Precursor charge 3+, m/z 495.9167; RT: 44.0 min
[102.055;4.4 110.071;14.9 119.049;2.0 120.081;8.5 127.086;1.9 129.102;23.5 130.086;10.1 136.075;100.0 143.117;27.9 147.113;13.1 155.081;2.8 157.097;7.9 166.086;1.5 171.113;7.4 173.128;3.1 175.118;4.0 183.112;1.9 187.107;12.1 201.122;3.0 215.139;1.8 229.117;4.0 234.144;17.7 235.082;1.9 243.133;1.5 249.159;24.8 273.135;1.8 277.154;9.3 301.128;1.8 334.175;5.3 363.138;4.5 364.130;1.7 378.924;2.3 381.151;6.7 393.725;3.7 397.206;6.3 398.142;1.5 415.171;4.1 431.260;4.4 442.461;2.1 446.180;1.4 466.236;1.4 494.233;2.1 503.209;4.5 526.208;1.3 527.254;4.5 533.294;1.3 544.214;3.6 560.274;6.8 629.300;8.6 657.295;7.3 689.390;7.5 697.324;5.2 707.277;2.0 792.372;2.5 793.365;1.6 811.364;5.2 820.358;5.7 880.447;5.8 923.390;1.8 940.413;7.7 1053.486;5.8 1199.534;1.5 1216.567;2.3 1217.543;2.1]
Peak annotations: y1+ = 147.113, y2+ = 234.144, y3+ = 397.206, y4+ = 560.274, y5+ = 697.324, y6+ = 811.364, y7+ = 940.413, y8+ = 1053.486, y8++ = 527.254, y9+ = 1216.567, b2+ = 157.097, y1-NH3+ = 130.086, y6-H2O+ = 793.365, y7-NH3+ = 923.390, y9-NH3+ = 1199.534, a2+ = 129.102, internal GI-CO = 143.117, internal GI = 171.113, internal LE-CO = 215.139, internal LE = 243.133, internal IY-CO = 249.159, internal HY-CO = 273.135, internal IY = 277.154, internal HY = 301.128, internal GIY = 334.175, internal ENH-H2O = 363.138, internal ENH = 381.151, internal NHY = 415.171, internal LENH = 494.233, internal ENHY = 544.214, immonium E = 102.055, immonium H = 110.071, immonium Y = 136.075
Leading candidate: VGIYLENHYYSK
Probability correct: 0.99
PTMs: none
Calculated mass: 1484.7300 Da
Precursor error: -1.1 ppm
Bond coverage: 10 of 11
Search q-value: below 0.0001
Neutral mass: 1484.728 Da
Residues the ladder does not order: V1-G2

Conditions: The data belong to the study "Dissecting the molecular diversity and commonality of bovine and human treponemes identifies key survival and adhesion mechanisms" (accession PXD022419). Sample details: material: cell pellet. Protease used: trypsin. Note that the instrument was Q Exactive.